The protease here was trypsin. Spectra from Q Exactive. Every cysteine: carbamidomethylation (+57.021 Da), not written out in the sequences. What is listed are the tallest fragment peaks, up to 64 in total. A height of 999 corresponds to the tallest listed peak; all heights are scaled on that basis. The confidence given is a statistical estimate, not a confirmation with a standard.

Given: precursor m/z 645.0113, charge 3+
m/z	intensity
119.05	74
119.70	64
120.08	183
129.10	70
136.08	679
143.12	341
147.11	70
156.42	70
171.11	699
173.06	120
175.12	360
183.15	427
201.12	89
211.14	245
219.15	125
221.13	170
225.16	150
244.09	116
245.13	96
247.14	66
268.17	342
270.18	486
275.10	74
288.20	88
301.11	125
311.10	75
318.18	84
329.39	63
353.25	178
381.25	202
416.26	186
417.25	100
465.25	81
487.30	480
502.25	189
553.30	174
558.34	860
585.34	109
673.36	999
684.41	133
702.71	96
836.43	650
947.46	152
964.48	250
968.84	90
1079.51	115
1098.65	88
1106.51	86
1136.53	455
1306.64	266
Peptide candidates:
1. VAVFPIGIGDQYDAAQLR (secure, 99%)
Calculated monoisotopic mass: 1932.0105 Da
Error: +0.8 ppm
Share of listed intensity explained: 84%
Backbone bonds with an ion: 15 of 17
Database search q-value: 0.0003
Observed mass: 1932.012 Da
What each peak is: 175.12 y1; 288.20 y2; 416.26 y3; 487.30 y4; 558.34 y5; 673.36 y6; 836.43 y7; 964.48 y8; 1079.51 y9; 1136.53 y10; 1306.64 y12; 171.11 b2; 270.18 b3; 417.25 b4; 684.41 b7; 947.46 y8-NH3; 143.12 a2; 173.06 internal GD; 183.15 internal PI-CO; 211.14 internal PI; 219.15 internal VF-CO; 244.09 internal DQ; 245.13 internal FP; 247.14 internal VF; 268.17 internal PIG; 301.11 internal GDQ; 318.18 internal AVF; 381.25 internal PIGI; 553.30 internal PIGIGD; 120.08 immonium F; 136.08 immonium Y